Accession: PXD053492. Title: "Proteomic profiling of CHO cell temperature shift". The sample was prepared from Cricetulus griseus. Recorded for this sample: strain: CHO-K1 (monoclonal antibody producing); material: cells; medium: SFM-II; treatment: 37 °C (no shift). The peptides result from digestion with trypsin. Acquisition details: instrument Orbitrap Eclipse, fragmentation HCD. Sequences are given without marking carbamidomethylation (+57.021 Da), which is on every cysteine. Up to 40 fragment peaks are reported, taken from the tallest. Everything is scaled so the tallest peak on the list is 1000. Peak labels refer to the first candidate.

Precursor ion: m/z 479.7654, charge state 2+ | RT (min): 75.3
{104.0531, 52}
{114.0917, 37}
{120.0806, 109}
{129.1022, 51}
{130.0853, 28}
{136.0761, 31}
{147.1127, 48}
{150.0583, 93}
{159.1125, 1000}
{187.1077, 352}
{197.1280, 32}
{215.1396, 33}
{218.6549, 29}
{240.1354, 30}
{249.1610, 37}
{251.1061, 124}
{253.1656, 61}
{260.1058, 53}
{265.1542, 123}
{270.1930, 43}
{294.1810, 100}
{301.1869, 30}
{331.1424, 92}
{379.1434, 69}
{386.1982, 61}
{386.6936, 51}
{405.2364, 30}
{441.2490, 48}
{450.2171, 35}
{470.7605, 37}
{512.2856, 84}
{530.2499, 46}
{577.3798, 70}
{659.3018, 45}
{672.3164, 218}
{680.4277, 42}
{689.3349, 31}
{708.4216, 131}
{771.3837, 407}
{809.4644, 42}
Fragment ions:
- 150.0583: y1
- 251.1061: y2
- 689.3349: y6
- 270.1930: b2
- 577.3798: b5
- 708.4216: b6
- 809.4644: b7
- 405.2364: b7++
- 253.1656: b2-NH3
- 680.4277: a6
- 470.7605: p-H2O++
- 104.0531: imm M
Candidate: LRPPIMTM, fairly confident
Modified residues: none
Calculated monoisotopic mass: 957.5140 Da
Intensity explained: 19%
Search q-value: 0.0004
Peptide ends: one end was not made by the enzyme
Order taken from the database: L1-R2, P3-I5